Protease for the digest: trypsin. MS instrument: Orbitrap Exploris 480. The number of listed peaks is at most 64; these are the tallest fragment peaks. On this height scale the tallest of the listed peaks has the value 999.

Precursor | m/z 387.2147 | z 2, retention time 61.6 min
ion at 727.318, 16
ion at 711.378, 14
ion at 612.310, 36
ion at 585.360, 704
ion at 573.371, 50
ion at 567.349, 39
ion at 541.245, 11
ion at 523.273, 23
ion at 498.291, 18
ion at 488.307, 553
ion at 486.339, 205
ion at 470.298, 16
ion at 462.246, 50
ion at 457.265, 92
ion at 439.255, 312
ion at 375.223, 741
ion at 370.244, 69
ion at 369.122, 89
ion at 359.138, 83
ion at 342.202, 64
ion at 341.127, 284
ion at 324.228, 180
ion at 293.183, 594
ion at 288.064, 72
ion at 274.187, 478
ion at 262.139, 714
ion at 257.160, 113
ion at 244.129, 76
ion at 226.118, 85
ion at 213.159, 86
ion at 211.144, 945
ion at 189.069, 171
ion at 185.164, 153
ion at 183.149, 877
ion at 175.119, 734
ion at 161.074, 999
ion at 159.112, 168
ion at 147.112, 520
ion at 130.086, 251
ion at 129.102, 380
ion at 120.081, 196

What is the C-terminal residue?
Lysine, i.e. K.

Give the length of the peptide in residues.
The peptide has 7 residues.

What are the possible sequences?
GMPLLDK, high

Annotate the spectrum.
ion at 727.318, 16 n/a
ion at 711.378, 14 n/a
ion at 612.310, 36 n/a
ion at 585.360, 704 y(5)
ion at 573.371, 50 n/a
ion at 567.349, 39 y(5)-H2O
ion at 541.245, 11 n/a
ion at 523.273, 23 n/a
ion at 498.291, 18 n/a
ion at 488.307, 553 y(4)
ion at 486.339, 205 n/a
ion at 470.298, 16 y(4)-H2O
ion at 462.246, 50 n/a
ion at 457.265, 92 n/a
ion at 439.255, 312 internal-PLLD
ion at 375.223, 741 y(3)
ion at 370.244, 69 n/a
ion at 369.122, 89 n/a
ion at 359.138, 83 n/a
ion at 342.202, 64 internal-LLD
ion at 341.127, 284 n/a
ion at 324.228, 180 internal-PLL
ion at 293.183, 594 y(5) 2+
ion at 288.064, 72 n/a
ion at 274.187, 478 n/a
ion at 262.139, 714 y(2)
ion at 257.160, 113 n/a
ion at 244.129, 76 y(2)-H2O
ion at 226.118, 85 n/a
ion at 213.159, 86 n/a
ion at 211.144, 945 internal-PL
ion at 189.069, 171 b(2)
ion at 185.164, 153 n/a
ion at 183.149, 877 internal-PL-CO
ion at 175.119, 734 n/a
ion at 161.074, 999 a(2)
ion at 159.112, 168 n/a
ion at 147.112, 520 y(1)
ion at 130.086, 251 y(1)-NH3
ion at 129.102, 380 y(1)-H2O
ion at 120.081, 196 n/a